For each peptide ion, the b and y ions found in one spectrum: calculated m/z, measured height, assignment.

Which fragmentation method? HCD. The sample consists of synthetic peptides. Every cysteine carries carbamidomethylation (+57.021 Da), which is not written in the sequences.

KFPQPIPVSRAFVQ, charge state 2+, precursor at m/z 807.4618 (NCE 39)
147.076 50 y1
246.145 7 y2
276.171 8 b2
452.256 4 y8++
620.352 2 y5
707.383 7 y6
806.452 3 y7
903.505 84 y8
1016.589 9 y9
1113.641 100 y10
1241.700 4 y11
1338.753 17 y12

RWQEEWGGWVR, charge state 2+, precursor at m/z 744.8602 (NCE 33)
175.119 100 y1
274.187 6 y2
343.188 8 b2
460.267 5 y3
471.246 8 b3
486.720 1 b7++
515.230 1 b8++
517.288 5 y4
574.310 15 y5
600.289 22 b4
608.270 5 b9++
729.331 37 b5
760.389 46 y6
889.432 25 y7
915.411 13 b6
972.432 11 b7
1018.474 15 y8
1029.454 43 b8
1146.533 20 y9
1215.533 29 b9
1314.601 19 b10
1332.612 34 y10

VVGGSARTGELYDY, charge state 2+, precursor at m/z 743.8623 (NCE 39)
182.081 64 y1
199.144 46 b2
256.166 5 b3
297.108 43 y2
460.171 4 y3
627.357 9 b7
728.405 2 b8
785.426 7 b9
914.469 100 b10
1016.468 4 y8
1027.553 21 b11
1087.505 5 y9
1174.537 5 y10
1190.616 5 b12
1231.559 7 y11
1288.580 84 y12
1305.643 12 b13
1387.649 11 y13

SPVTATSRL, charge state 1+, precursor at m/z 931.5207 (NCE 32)
185.092 25 b2
284.160 34 b3
288.203 23 y2
385.208 37 b4
456.245 29 b5
476.283 31 y4
547.320 30 y5
557.293 44 b6
800.426 100 b8

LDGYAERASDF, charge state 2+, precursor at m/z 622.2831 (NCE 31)
166.086 24 y1
229.118 62 b2
281.113 17 y2
286.140 38 b3
368.145 3 y3
403.196 33 b7++
439.182 1 y4
449.203 3 b4
479.717 1 y8++
508.228 1 y9++
520.240 1 b5
539.744 1 b10++
595.283 16 y5
724.326 35 y6
795.363 100 y7
805.384 6 b7
876.421 4 b8
958.427 17 y8
963.453 8 b9
1015.448 88 y9
1078.480 12 b10
1130.475 54 y10

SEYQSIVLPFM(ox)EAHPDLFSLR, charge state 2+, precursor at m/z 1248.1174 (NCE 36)
175.119 21 y1
217.082 52 b2
288.203 6 y2
380.145 35 b3
508.204 18 b4
522.303 8 y4
595.236 25 b5
635.388 100 y5
708.320 8 b6
750.414 6 y6
788.385 18 y13++
847.467 94 y7
984.526 34 y8
1055.563 30 y9
1184.606 18 y10
1575.762 15 y13